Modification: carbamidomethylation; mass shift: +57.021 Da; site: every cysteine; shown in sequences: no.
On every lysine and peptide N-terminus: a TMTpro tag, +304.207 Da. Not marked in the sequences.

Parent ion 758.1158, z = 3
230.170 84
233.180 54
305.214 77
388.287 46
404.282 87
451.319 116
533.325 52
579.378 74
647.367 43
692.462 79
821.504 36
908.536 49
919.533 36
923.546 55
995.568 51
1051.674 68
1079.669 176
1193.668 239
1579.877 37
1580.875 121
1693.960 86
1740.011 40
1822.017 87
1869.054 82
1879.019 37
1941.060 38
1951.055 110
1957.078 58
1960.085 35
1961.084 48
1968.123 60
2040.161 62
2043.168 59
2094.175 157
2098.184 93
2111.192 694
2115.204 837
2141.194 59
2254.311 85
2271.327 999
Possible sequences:
1. VENKPTSSELQK 99%
Mods: only the fixed ones
Calculated monoisotopic mass: 2271.3256 Da
Bond coverage: 10 of 11
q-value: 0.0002
Protein match: Peptidylglycine alpha-amidating monooxygenase (Pam, P14925)
Position in protein: 841-852
Organism: Rattus norvegicus
Order taken from the database: P5-T6
What each peak is: 305.21 = intact tag; 404.28 = b1; 451.32 = y1; 533.33 = b2; 579.38 = y2; 647.37 = b3; 692.46 = y3; 821.50 = y4; 908.54 = y5; 995.57 = y6; 1051.67 = a4; 1079.67 = b4; 1193.67 = y8; 1580.88 = b9; 1693.96 = b10; 1740.01 = y10; 1822.02 = b11; 1869.05 = y11

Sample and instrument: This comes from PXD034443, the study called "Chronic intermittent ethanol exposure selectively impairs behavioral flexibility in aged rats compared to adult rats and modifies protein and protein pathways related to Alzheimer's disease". The origin of the sample is Rattus norvegicus. Conditions of this sample: material: hippocampus; time: aged (70 weeks old at start); tmt mix: ethanol gavage and water gavage rats; fraction: 17. Digestion of the proteins employed trypsin. The mass spectrometer was Q Exactive HF.